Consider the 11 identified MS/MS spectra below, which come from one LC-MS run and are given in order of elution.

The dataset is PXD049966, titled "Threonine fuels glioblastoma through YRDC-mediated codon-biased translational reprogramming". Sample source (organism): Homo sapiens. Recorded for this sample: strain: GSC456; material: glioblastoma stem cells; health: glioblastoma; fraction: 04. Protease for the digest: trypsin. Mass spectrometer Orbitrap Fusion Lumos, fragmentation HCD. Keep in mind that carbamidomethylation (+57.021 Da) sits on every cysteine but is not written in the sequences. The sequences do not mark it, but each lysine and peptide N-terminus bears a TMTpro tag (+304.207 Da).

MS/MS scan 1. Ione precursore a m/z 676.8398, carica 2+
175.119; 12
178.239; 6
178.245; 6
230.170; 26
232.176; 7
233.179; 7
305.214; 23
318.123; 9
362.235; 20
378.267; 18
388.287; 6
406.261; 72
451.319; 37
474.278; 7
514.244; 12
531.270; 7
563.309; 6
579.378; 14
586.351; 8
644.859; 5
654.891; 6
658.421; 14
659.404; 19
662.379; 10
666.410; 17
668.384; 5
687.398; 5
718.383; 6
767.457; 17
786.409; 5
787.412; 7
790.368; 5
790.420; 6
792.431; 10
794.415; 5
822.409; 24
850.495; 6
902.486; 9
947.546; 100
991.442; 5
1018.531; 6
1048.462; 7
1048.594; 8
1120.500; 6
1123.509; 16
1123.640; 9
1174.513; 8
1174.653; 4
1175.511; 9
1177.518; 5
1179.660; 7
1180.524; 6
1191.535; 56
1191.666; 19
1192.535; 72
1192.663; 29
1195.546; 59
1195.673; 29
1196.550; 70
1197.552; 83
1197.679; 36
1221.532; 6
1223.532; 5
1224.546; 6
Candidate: GGGSVCPVCR [probable, 90%]
Modified residues: only the fixed ones
Chemical formula: C48[13C]7H94N16[15N]2O17S2
Theoretical neutral mass: 1351.6661 Da
Matched intensity: 13%
Peaks accounted for:
y1	175.12
y4	531.27
y6	790.37
y9	991.44
b1	362.24
b4	563.31
b5	662.38
b6	822.41
b8	1018.53
y2-17	318.12
y4-17	514.24
a6	794.42
cleaved tag	305.21

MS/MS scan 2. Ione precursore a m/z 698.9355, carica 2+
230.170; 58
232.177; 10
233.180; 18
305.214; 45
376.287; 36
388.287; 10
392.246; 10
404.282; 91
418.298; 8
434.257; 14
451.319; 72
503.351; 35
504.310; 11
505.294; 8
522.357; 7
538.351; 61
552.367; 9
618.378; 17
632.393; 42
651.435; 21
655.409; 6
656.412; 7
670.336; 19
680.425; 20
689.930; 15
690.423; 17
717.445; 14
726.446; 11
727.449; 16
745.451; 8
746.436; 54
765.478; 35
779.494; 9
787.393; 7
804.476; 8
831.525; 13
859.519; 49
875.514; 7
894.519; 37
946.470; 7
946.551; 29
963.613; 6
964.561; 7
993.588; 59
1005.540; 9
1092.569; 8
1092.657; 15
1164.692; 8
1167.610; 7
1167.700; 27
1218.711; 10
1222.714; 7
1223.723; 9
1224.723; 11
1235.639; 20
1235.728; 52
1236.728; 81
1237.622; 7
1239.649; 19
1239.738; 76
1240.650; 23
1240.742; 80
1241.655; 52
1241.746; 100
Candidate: EALVSAAK [probable, 85%]; or none of these [unlikely, 15%]
Modified residues: only the fixed ones
Chemical formula: C50[13C]14H111N11[15N]4O18
Theoretical neutral mass: 1395.8583 Da
Matched intensity: 17%
Peaks accounted for:
y1	451.32
y2	522.36
y4	680.43
y5	779.49
y7	963.61
b1	434.26
b2	505.29
b3	618.38
b4	717.45
b5	804.48
b6	875.51
b7	946.55
parent-18^2	689.93
parent-17^2	690.42
cleaved tag	305.21
Further peaks fit a co-eluting peptide: VVENISK, charge 2, m/z 698.94; its peaks: b2 503.35, y2 538.35, b3 632.39, y3 651.44, b4 746.44, y4 765.48, b5 859.52, y5 894.52, y6 993.59

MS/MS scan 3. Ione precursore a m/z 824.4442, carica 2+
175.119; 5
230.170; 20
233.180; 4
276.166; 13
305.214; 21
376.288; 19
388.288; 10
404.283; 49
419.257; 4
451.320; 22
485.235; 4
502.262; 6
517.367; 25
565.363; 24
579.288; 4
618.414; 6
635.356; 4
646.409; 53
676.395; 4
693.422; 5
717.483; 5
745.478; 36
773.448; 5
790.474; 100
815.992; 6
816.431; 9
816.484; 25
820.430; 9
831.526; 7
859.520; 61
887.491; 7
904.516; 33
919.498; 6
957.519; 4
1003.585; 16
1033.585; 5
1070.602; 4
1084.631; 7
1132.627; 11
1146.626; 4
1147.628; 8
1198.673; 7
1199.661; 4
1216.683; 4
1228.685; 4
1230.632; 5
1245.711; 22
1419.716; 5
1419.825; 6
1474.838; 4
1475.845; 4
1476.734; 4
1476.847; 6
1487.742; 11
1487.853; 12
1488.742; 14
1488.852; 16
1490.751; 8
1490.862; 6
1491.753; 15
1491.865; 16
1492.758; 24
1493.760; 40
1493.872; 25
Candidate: NCLQVLNPETR [probable, 90%]
Modified residues: only the fixed ones
Chemical formula: C63[13C]7H119N19[15N]2O22S
Theoretical neutral mass: 1646.8735 Da
Matched intensity: 8%
Peaks accounted for:
y1	175.12
y2	276.17
y4	502.26
b1	419.26
b2	579.29
b4	820.43
b5	919.50
b7	1146.63
y4-17	485.24
cleaved tag	305.21
Further peaks fit a co-eluting peptide: VLEVNPQNK, charge 2, m/z 825.00; its peaks: y1 451.32, b2 517.37, y2 565.36, b3 646.41, y3 693.42, b4 745.48, y4 790.47, b5 859.52, y5 904.52, y6 1003.59, b7 1084.63, y7 1132.63, b8 1198.67, y8 1245.71

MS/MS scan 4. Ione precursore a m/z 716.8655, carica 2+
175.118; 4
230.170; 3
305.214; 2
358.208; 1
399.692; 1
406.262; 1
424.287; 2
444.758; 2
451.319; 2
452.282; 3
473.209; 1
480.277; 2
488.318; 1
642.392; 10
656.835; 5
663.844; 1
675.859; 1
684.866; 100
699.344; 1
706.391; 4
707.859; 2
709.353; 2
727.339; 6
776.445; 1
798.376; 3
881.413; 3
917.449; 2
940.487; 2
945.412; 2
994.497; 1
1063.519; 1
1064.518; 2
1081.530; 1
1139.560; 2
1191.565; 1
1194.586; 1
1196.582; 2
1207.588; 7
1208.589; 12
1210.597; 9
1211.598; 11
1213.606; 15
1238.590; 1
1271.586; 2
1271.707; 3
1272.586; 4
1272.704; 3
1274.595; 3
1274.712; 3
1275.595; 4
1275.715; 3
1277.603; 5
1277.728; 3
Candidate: FCDAM[+15.9949]ISIR [probable, 90%]
Modified residues: oxidation on M5
Chemical formula: C55[13C]7H102N14[15N]2O18S2
Theoretical neutral mass: 1431.7175 Da
Matched intensity: 55%
Peaks accounted for:
y1	175.12
y4	488.32
y6	706.39
b1	452.28
b3	727.34
b4	798.38
b5	945.41
y3-17	358.21
y6-64	642.39
y8-64	917.45
b5-64	881.41
b6-64	994.50
b7-64	1081.53
a1	424.29
a3	699.34
parent-64^2	684.87
parent-18^2	707.86
cleaved tag	305.21

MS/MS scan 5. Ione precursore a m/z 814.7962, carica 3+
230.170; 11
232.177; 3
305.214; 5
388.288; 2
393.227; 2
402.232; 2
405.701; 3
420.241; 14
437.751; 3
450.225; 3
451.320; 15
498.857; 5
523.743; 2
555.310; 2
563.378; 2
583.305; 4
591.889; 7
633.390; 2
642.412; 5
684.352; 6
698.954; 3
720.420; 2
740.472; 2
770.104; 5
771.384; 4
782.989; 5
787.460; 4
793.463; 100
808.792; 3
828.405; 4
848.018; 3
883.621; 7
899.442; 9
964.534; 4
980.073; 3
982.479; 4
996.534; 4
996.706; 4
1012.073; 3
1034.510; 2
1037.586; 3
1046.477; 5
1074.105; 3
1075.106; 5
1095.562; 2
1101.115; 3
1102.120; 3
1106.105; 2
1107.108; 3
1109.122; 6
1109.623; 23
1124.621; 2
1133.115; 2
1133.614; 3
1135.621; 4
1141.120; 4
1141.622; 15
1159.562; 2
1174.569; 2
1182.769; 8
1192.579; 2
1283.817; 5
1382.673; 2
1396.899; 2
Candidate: DYTSGAM[+15.9949]LTGELKK [confident, 99%]
Modified residues: oxidation on M7
Chemical formula: C89[13C]21H183N19[15N]6O33S
Theoretical neutral mass: 2441.3657 Da
Matched intensity: 62%
Peaks accounted for:
y1	451.32
y2	883.62
y3	996.71
y3^2	498.86
y4^2	563.38
y5	1182.77
y5^2	591.89
y6	1283.82
y6^2	642.41
y7	1396.90
y7^2	698.95
y13^2	1012.07
b1	420.24
b2	583.31
b3	684.35
b4	771.38
b5	828.41
b6	899.44
b7	1046.48
b8	1159.56
b13^2	996.53
y13-64^2	980.07
b7-64	982.48
b8-64	1095.56
b11-64	1382.67
a2	555.31
parent-64^3	793.46
parent-18^3	808.79
cleaved tag	305.21

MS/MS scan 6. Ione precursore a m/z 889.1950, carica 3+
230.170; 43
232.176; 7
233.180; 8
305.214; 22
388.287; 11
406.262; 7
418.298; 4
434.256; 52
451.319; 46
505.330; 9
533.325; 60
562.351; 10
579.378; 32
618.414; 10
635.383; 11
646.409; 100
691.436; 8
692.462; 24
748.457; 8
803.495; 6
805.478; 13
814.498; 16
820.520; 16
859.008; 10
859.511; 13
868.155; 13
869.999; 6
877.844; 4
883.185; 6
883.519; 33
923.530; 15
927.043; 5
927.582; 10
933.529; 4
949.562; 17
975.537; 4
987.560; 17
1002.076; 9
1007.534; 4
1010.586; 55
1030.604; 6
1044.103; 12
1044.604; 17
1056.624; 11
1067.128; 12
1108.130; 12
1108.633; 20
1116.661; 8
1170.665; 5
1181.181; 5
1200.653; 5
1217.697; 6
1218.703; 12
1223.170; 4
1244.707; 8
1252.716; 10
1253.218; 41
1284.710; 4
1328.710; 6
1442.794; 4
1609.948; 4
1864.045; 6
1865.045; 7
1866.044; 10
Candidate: EVLPALENNKEQIQK [confident, 99%]
Modified residues: only the fixed ones
Chemical formula: C100[13C]21H204N24[15N]6O35
Theoretical neutral mass: 2664.5632 Da
Matched intensity: 75%
Peaks accounted for:
y1	451.32
y2	579.38
y3	692.46
y4	820.52
y5	949.56
y6^2	691.44
y7^2	748.46
y8	1609.95
y8^2	805.48
y9^2	870.00
y12^2	1010.59
y13^2	1067.13
y14^2	1116.66
b1	434.26
b2	533.33
b3	646.41
b5	814.50
b6	927.58
b7	1056.62
b8	1170.67
b9	1284.71
b10^2	859.01
b11^2	923.53
b12^2	987.56
b13^2	1044.10
b14^2	1108.13
y2-17	562.35
y4-17	803.50
y12-17^2	1002.08
a1	406.26
a2	505.33
a3	618.41
parent-18^3	883.19
parent-17^3	883.52
cleaved tag	305.21
b10^2 13C	859.51
b13^2 13C	1044.60
b14^2 13C	1108.63

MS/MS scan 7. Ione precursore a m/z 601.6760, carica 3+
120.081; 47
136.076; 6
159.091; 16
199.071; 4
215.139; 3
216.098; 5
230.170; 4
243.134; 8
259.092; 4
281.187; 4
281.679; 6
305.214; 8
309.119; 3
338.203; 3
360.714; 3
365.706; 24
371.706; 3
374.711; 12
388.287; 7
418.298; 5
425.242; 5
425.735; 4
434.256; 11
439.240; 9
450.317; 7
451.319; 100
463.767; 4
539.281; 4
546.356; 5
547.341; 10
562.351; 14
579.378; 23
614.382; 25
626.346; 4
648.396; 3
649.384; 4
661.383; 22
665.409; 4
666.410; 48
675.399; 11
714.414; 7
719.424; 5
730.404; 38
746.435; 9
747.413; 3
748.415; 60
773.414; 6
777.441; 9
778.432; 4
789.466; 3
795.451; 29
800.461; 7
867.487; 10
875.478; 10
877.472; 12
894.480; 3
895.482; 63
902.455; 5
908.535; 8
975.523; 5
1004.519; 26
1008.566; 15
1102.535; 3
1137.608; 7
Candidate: ELNSFLESQK [confident, 99%]
Modified residues: only the fixed ones
Chemical formula: C68[13C]14H133N15[15N]4O25
Theoretical neutral mass: 1802.0071 Da
Matched intensity: 67%
Peaks accounted for:
y1	451.32
y2	579.38
y3	666.41
y4	795.45
y5	908.54
b1	434.26
b2	547.34
b3	661.38
b4	748.42
b5	895.48
b6	1008.57
b7	1137.61
y2-17	562.35
y2-17^2	281.68
y3-18	648.40
y3-17	649.38
y4-18	777.44
y4-17	778.43
b4-18	730.40
b5-18	877.47
a5	867.49
internal LE-28	215.14
internal SQ	216.10
internal LE	243.13
imm(F)	120.08
cleaved tag	305.21

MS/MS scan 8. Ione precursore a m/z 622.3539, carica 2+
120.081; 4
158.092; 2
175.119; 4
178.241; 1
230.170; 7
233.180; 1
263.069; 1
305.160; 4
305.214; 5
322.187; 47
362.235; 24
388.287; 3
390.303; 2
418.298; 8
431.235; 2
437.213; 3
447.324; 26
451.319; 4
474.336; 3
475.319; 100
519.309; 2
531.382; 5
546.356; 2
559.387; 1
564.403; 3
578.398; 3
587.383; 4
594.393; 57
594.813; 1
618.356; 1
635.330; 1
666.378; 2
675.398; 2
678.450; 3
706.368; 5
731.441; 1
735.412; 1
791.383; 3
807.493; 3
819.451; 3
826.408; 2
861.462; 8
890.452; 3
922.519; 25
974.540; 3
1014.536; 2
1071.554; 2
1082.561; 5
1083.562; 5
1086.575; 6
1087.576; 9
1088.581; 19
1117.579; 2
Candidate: ILFEDFR [confident, 99%]
Modified residues: only the fixed ones
Chemical formula: C53[13C]7H91N11[15N]2O15
Theoretical neutral mass: 1242.6933 Da
Matched intensity: 26%
Peaks accounted for:
y1	175.12
y2	322.19
y3	437.21
y6	826.41
b1	418.30
b2	531.38
b3	678.45
b4	807.49
b5	922.52
y1-17	158.09
y2-17	305.16
a1	390.30
imm(F)	120.08
cleaved tag	305.21

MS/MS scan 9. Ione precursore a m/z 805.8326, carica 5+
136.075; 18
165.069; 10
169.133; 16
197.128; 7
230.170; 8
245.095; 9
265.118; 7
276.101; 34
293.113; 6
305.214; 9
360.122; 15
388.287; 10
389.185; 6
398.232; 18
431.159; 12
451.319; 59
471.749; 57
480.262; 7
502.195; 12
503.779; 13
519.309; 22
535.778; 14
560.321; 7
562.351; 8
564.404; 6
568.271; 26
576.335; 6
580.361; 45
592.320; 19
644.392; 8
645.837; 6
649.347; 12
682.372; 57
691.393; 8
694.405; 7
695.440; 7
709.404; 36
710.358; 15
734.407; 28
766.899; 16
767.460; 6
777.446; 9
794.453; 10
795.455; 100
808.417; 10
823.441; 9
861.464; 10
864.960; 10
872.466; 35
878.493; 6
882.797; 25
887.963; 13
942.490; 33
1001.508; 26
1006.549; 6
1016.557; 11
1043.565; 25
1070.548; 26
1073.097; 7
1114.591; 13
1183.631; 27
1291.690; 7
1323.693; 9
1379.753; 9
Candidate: VDYIM[+15.9949]QLPVPM[+15.9949]DAALNKEELLEYEEK [confident, 99%]
Modified residues: oxidation on M5 and oxidation on M11
Chemical formula: C162[13C]21H293N33[15N]6O56S2
Theoretical neutral mass: 4024.1246 Da
Matched intensity: 66%
Peaks accounted for:
y1	451.32
y2	580.36
y3	709.40
y4	872.47
y5	1001.51
y6	1114.59
y11^2	1016.56
y12^2	1073.10
y17^2	1323.69
y17^3	882.80
b2	519.31
b3	682.37
b4	795.46
b5	942.49
b6	1070.55
b7	1183.63
b9	1379.75
y2-18	562.35
y3-18	691.39
y17-64^2	1291.69
b4-18	777.45
b5-64	878.49
b6-64	1006.55
a4	767.46
internal PV-28	169.13
internal PV	197.13
internal PM[+15.9949]	245.10
internal EY-28	265.12
internal M[+15.9949]Q	276.10
internal EY	293.11
internal PM[+15.9949]D	360.12
internal IM[+15.9949]Q	389.19
internal PM[+15.9949]DA	431.16
internal PM[+15.9949]DAA	502.20
imm(Y)	136.08
cleaved tag	305.21

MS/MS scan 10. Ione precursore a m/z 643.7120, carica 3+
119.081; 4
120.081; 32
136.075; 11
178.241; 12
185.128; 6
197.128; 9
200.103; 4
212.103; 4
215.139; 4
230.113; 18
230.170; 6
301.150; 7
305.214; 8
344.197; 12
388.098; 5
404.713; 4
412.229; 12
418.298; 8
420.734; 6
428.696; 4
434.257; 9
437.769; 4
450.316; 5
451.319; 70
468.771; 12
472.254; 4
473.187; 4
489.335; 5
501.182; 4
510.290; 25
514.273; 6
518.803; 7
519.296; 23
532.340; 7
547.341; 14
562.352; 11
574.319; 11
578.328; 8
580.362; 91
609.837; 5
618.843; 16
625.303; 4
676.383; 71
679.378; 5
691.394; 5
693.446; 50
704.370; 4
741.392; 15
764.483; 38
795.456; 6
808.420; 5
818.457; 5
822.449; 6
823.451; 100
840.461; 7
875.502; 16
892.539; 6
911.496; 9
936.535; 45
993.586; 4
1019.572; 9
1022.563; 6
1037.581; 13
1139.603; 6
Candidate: ELEFLTQALEK [confident, 99%]
Modified residues: only the fixed ones
Chemical formula: C76[13C]14H147N15[15N]4O26
Theoretical neutral mass: 1928.1116 Da
Matched intensity: 67%
Peaks accounted for:
y1	451.32
y2	580.36
y3	693.45
y4	764.48
y5	892.54
y6	993.59
b1	434.26
b2	547.34
b3	676.38
b4	823.45
b5	936.54
b6	1037.58
y2-18	562.35
y5-18^2	437.77
b6-18	1019.57
a4	795.46
internal AL	185.13
internal LT-18	197.13
internal QA	200.10
internal TQ-18	212.10
internal LT	215.14
internal TQ	230.11
internal TQA	301.15
imm(F)	120.08
cleaved tag	305.21

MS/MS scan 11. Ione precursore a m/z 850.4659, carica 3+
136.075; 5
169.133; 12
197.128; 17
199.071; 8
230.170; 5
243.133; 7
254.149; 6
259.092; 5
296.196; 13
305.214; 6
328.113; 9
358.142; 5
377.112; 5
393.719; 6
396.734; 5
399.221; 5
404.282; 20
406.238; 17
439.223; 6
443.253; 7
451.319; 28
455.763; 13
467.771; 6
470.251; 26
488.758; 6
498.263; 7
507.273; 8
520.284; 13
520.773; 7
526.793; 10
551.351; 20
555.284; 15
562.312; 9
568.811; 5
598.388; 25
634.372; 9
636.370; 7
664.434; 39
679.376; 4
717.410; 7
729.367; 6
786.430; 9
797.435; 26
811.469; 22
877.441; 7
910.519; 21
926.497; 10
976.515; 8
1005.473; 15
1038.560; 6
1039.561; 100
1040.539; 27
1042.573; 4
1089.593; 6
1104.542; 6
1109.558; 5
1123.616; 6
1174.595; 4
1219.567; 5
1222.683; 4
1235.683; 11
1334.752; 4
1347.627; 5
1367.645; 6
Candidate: VQM[+15.9949]IM[+15.9949]LAVGEVEDSIFK [probable, 90%]
Modified residues: oxidation on M3 and oxidation on M5
Chemical formula: C101[13C]14H191N21[15N]4O34S2
Theoretical neutral mass: 2548.3778 Da
Matched intensity: 16%
Peaks accounted for:
y1	451.32
y2	598.39
y6	1042.57
b1	404.28
b3	679.38
b7	1123.62
b8	1222.68
y12-17^2	797.44
cleaved tag	305.21